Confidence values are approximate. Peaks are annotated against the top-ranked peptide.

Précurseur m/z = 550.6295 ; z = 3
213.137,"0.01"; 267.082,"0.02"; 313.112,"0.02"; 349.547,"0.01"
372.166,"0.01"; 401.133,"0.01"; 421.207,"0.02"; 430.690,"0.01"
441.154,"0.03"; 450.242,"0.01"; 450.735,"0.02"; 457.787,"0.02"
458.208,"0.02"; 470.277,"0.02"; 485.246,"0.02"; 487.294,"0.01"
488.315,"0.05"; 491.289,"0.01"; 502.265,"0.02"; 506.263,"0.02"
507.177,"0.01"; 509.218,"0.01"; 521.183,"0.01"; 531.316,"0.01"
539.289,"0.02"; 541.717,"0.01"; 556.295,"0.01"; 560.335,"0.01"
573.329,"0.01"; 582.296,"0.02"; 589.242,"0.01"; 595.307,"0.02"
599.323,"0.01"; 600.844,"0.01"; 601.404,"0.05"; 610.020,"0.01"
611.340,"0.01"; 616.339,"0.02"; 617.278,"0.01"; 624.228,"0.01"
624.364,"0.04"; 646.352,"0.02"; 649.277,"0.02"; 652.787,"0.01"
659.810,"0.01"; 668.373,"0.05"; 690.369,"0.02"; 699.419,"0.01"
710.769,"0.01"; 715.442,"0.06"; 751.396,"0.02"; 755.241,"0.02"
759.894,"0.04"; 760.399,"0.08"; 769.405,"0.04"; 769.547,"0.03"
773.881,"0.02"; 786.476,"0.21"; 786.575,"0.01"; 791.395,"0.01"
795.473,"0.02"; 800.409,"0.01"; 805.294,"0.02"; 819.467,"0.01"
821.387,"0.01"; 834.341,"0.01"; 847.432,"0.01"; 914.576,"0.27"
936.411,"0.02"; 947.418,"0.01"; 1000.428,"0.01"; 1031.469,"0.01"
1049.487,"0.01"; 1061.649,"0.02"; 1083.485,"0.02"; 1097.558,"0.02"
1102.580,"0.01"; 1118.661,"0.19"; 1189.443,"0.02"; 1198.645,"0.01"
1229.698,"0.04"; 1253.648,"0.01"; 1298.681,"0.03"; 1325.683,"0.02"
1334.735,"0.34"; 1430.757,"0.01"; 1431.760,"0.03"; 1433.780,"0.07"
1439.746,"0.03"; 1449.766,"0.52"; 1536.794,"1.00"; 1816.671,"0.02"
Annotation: y4+ 488.315, y5+ +L 601.404, y6+ +N 715.442, y7+ +A 786.476, y8+ +K 914.576, y8++ 457.787, y9+ +F 1061.649, y9++ 531.316, y10+ +G 1118.661, y11++ +E 624.364, y12+ +S 1334.735, y13+ +D 1449.766, y14+ +S 1536.794, b6+ 589.242, b10+ 1049.487, y11-H2O+ 1229.698, y13-H2O+ 1431.760, y14-H2O++ 759.894, y14-NH3++ 760.399, b10-H2O+ 1031.469
Ranking:
#1 ISDSEGFKANLSLLR | very strong, 99%
Molecular formula: C72H120N20O24; Mass error: -7.1 ppm; Intensity explained: 71%; Bond coverage: 11 of 14; Observed mass: 1648.867 Da

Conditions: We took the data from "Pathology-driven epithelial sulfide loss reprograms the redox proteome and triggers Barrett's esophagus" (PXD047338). Species: Homo sapiens. Sample details: material: esophageal biopsy. Enzyme used for proteolysis: trypsin. The data come from timsTOF Pro 2.